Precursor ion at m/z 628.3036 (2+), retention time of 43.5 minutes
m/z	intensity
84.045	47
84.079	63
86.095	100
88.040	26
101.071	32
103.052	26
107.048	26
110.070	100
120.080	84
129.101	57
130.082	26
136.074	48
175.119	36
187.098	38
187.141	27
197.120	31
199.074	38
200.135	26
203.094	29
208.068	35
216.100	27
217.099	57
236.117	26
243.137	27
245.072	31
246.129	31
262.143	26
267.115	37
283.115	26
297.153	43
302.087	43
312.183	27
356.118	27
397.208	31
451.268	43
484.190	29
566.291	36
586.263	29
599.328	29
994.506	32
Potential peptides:
1. NFDEAIDYIR | 0.90
Modifications: none | Formula: C56H82N14O19 | Precursor mass error: +3.6 ppm | Bonds covered: 4 of 9 | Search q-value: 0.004 | Residues the ladder does not order: N1-F2, D3-I6, Y8-I9
Fragment matches:
* 175.119 = y1 +R
* 451.268 = y3 +YI
* 566.291 = y4 +D
* 994.506 = y8
* 84.045 = E-H2O immonium
* 86.095 = L/I immonium
* 88.040 = D immonium
* 120.080 = F immonium
* 136.074 = Y immonium

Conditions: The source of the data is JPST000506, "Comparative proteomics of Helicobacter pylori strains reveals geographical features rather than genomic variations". Sample details: organism: Helicobacter pylori. The digestion used trypsin.